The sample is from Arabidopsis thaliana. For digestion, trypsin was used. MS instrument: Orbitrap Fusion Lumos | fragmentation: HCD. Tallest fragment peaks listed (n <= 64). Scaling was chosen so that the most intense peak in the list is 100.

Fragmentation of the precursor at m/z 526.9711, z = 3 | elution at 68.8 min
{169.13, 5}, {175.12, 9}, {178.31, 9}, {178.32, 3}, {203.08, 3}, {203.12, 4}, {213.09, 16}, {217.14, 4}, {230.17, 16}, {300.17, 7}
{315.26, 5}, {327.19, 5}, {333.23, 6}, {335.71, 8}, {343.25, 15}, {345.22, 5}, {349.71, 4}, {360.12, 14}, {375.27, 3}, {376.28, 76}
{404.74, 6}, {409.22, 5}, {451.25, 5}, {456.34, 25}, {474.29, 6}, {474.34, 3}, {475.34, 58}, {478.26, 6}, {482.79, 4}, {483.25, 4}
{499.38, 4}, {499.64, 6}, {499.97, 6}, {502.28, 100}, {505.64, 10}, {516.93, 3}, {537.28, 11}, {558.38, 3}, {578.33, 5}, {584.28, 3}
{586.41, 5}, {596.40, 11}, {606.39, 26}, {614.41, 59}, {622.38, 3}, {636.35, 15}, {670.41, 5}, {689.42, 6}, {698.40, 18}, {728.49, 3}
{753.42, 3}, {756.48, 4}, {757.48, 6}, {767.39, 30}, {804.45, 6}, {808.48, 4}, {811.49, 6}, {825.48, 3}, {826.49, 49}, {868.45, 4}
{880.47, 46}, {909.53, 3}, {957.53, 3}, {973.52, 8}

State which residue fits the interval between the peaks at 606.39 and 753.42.
The gap is 147.03, which matches methionine (M) with oxidation, residue mass 147.04.

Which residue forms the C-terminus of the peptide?
K = lysine.

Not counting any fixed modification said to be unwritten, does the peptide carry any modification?
Yes. Modification list: a TMT 6/10/11-plex tag on the N-terminus, oxidation on M7 and a TMT 6/10/11-plex tag on K10.

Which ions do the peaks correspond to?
[(376.28, "y1"), (475.34, "y2"), (606.39, "y3"), (753.42, "y4"), (868.45, "y5"), (483.25, "y6(2+)"), (343.25, "b1"), (456.34, "b2"), (614.41, "b4"), (826.49, "b6"), (973.52, "b7"), (689.42, "y4-CH4SO"), (804.45, "y5-CH4SO"), (451.25, "y6-CH4SO(2+)"), (596.40, "b4-H2O"), (808.48, "b6-H2O"), (909.53, "b7-CH4SO"), (315.26, "a1"), (499.38, "a3"), (586.41, "a4"), (505.64, "p-CH4SO(3+)"), (213.09, "int. PD"), (360.12, "int. PDM(+15.99)"), (230.17, "intact tag")]

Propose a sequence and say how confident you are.
(+229.16)-LIASPDM(+15.99)MVK(+229.16) - high, 90%; alternatively (+229.16)-LIASPDMM(+15.99)VK(+229.16) - very low, 10%
The site of the modification is ambiguous.
Further peaks fit a co-eluting peptide: (+229.16)-ASNPVIMVQAYR/3 at m/z 526.63, with y1 175.12, y3 409.22, b3 502.28, y4 537.28, y5 636.35, b5 698.40, y6 767.39, b6 811.49, y7 880.47